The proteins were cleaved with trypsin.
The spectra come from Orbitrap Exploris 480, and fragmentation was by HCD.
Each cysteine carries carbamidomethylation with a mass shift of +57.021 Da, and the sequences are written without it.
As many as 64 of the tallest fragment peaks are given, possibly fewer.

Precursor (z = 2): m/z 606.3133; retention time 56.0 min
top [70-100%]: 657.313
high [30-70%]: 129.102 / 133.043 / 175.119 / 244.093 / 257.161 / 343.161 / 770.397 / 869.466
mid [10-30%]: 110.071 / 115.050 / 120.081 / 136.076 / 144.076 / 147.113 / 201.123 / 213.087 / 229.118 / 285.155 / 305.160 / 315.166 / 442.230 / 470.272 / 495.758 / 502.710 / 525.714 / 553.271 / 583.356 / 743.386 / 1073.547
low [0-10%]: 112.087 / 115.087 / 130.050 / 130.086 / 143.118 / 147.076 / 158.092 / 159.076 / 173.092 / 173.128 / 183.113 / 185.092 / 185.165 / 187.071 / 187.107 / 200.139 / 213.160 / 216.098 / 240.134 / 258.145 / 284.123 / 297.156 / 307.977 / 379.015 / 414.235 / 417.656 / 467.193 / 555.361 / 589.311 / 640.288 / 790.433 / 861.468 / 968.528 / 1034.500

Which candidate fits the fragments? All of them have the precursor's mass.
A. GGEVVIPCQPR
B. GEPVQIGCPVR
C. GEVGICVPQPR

A: GGEVVIPCQPR.

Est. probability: 99%
What each peak is: {"y1": 175.119, "y5": 657.313, "y6": 770.397, "y7": 869.466, "y8": 968.528, "b2": 115.050, "b3": 244.093, "b4": 343.161, "b5": 442.230, "y1-17": 158.092, "y5-17": 640.288, "a3": 216.098, "a4": 315.166, "a5": 414.235, "imm. R-17": 112.087, "imm. C(cam)": 133.043}